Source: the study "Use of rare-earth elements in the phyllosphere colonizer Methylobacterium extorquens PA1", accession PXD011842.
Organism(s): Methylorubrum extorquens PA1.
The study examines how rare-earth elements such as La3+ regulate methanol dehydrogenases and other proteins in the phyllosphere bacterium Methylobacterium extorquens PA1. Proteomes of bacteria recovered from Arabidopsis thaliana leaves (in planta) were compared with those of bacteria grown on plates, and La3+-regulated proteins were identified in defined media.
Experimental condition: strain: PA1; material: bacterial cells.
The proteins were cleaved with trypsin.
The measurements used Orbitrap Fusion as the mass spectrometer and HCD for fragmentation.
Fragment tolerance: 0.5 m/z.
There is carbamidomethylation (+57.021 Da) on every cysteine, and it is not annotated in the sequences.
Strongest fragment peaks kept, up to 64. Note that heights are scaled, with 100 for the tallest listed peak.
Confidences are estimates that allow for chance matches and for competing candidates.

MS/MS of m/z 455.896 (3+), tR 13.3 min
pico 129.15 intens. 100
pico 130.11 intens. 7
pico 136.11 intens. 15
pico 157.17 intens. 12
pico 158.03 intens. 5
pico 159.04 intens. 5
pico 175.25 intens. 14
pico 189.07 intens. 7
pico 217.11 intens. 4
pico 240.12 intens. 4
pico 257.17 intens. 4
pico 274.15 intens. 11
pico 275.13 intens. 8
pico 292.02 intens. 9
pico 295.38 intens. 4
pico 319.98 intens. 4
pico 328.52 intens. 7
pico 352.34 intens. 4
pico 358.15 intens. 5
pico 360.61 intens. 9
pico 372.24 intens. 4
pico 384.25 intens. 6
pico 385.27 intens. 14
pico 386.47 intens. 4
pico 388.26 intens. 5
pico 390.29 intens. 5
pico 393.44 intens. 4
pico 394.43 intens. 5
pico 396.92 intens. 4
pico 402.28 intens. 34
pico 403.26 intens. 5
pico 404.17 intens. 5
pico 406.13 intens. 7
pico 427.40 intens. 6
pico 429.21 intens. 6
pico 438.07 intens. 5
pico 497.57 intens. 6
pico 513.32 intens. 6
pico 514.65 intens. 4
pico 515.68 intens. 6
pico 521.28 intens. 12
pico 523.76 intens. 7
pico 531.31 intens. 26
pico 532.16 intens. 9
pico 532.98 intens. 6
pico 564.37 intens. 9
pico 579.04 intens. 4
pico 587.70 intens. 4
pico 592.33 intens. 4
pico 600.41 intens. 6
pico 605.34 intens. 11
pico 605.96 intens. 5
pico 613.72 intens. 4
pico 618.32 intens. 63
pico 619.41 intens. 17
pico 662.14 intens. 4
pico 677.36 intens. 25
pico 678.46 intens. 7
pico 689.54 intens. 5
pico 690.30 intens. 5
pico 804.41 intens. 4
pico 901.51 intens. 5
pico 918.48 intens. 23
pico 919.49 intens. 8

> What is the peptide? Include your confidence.
* GVYKNDASEQVR 99%

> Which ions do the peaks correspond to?
m/z 129.15: a2
m/z 618.32: y5
m/z 402.28: y3
m/z 531.31: y4
m/z 677.36: b6
m/z 918.48: y8
m/z 619.41: y5 isotope
m/z 136.11: immonium Y
m/z 175.25: y1
m/z 385.27: y3-NH3
m/z 157.17: b2
m/z 274.15: y2
m/z 605.34: y10 2+
m/z 532.16: y4 isotope
m/z 919.49: y8 isotope
m/z 523.76: y9 2+
m/z 678.46: b6 isotope
m/z 600.41: y5-H2O
m/z 384.25: y3-H2O
m/z 513.32: y4-H2O
m/z 689.54: y6
m/z 403.26: y3 isotope
m/z 804.41: y7

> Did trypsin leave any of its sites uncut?
Count: 1. Location: after K4.

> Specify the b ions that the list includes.
b2 and b6.

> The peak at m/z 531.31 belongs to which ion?
Peak at m/z 531.31, assigned y4: the last 4 residues (EQVR), charge 1+.